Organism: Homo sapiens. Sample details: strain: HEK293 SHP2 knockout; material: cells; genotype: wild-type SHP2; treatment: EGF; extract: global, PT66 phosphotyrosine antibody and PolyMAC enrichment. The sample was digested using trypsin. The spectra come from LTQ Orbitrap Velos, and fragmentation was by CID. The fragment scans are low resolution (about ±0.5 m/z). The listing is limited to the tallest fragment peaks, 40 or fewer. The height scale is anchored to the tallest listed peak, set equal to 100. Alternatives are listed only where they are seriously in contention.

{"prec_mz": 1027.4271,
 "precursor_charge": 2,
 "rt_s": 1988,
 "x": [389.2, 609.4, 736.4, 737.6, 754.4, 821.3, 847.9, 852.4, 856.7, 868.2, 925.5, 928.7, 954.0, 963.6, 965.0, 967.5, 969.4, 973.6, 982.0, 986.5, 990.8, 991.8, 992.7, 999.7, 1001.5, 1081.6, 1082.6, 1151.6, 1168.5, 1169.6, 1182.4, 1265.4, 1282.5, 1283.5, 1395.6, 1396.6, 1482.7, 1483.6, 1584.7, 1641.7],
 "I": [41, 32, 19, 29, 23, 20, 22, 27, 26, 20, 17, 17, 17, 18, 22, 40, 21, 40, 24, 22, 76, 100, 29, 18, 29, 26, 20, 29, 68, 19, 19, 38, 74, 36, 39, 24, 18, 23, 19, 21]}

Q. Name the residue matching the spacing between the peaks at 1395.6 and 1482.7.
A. Observed 87.1, residue mass 87.0, matched to serine (S).

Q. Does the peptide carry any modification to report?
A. Yes, it has phosphorylation on Y14.

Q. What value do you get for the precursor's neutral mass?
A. 2052.840 Da, i.e. (m/z − 1.00728) × 2.

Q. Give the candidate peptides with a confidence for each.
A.
  IGGDAGTSLNSNDY[Phospho]GYGGQK, probability 0.95

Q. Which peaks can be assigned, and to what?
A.
mz,ion
389.2,y4
609.4,y6
852.4,y7
967.5,y8
1081.6,y9
1168.5,y10
1282.5,y11
1395.6,y12
1482.7,y13
856.7,y16 2+
973.6,b11
1151.6,y10-NH3
754.4,b9-H2O
1082.6,y9 iso1
1169.6,y10 iso1
1283.5,y11 iso1
1396.6,y12 iso1

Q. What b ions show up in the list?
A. b11.

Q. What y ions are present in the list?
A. y4, y6, y7, y8, y9, y10, y11, y12, y13 and y16.